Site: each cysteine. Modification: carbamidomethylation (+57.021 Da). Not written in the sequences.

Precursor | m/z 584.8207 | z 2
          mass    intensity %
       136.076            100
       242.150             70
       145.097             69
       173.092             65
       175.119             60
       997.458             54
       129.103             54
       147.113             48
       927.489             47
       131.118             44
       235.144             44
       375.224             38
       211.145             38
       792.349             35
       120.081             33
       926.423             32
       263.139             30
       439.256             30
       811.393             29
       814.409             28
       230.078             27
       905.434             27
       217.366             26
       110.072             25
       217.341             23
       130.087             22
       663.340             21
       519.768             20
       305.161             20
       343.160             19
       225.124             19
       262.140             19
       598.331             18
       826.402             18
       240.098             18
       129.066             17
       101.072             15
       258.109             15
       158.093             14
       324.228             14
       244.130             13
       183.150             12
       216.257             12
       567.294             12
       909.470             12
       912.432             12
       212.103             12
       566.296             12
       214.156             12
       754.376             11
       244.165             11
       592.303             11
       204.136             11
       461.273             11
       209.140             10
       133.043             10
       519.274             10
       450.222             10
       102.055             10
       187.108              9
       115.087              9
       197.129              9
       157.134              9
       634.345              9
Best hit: IQLTDHTNVK (confidence 99%)
Modified residues: none
Molecular formula: C50H85N15O17
Calculated mass: 1167.6248 Da
Matched intensity: 27%
Bond coverage: 5 of 9
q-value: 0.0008
From protein: Dipeptidyl peptidase 4 (Dpp4, P28843)
Location: 428-437
Observed mass: 1167.627 Da
Residues whose order the peaks leave open: I1-Q2, T4-D5, T7-V9
Assigned peaks: immonium Q (101.072) | immonium H (110.072) | y1-H2O (129.103) | y1-NH3 (130.087) | y1 (147.113) | a2 (214.156) | b2-NH3 (225.124) | b2 (242.150) | b4-NH3 (439.256) | y4 (461.273) | y9-H2O++ (519.274) | y9-NH3++ (519.768) | y5 (598.331) | y7 (814.409) | y8-H2O (909.470) | y8 (927.489)

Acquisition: The study covers Homo sapiens and Mus musculus. Digestion: trypsin. Fragmentation used: HCD.